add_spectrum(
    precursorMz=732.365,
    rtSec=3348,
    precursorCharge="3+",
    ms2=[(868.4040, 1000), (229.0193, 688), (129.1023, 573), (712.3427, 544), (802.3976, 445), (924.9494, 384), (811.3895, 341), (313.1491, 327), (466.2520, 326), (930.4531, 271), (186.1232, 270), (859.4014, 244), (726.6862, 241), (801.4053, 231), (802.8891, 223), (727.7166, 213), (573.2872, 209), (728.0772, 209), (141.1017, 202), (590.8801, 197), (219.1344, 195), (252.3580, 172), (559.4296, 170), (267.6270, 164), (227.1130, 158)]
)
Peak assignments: 219.1344 is y2, 313.1491 is int. PTN, 712.3427 is b12(2+), 726.6862 is precursor-NH3(3+), 801.4053 is b7, 802.3976 is b14-H2O(2+), 802.8891 is b14-NH3(2+), 811.3895 is b14(2+), 859.4014 is b15-H2O(2+), 868.4040 is b15(2+), 924.9494 is b16(2+), 930.4531 is b8
Match: KLQTASD[+57.0215]ESYKDPTNIQLS
Assignment confidence: 15%
Alternatives: K[+57.0215]LQTASDESYKDPTNIQLS (confidence 5%); [+57.0215]-KLQTASDESYKDPTNIQLS (confidence 5%)
Positional isomers that this scan does not fully resolve.
Neutral mass: 2194.073 Da

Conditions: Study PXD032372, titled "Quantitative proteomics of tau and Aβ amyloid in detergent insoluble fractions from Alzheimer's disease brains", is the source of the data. Derived from Homo sapiens. The sample: material: frontal cortex; clinical group: Alzheimer's disease. Digestion protease: Lys-N. Instrument and fragmentation method: Orbitrap Eclipse, HCD.